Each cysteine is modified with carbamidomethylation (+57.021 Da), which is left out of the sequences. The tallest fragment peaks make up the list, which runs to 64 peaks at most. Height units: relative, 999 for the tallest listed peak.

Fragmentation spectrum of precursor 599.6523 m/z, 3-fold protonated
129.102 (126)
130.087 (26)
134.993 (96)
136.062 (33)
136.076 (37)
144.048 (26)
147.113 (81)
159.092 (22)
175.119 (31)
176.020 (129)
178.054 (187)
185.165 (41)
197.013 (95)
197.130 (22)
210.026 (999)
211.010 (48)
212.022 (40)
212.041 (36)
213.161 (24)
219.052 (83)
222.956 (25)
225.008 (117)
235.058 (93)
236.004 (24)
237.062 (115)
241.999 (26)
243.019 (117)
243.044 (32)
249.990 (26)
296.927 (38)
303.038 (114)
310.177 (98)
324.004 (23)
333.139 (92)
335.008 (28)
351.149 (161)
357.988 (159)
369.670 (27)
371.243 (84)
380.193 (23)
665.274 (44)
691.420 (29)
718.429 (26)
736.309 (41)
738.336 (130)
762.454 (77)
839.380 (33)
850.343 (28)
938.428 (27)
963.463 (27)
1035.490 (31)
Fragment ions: 147.113 y1 +K | 310.177 y2 +Y | 738.336 y6 | 369.670 y6^2 | 839.380 y7 +T | 213.161 b2 +LV | 691.420 b6 | 762.454 b7 +A | 129.102 y1-18 | 130.087 y1-17 | 185.165 a2 | 136.076 Y immonium
Leading candidate: LVLEHVAPVTPTDDYK (very likely)
Mods: none
Elemental formula: C82H129N19O26
Calculated monoisotopic mass: 1795.9356 Da
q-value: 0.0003
Observed mass: 1795.935 Da
Stretches of unproven order: L1-V2, L3-V6, P8-V9, P11-D14

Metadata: Proteolytic enzyme: trypsin. Instrument for these spectra: Q Exactive.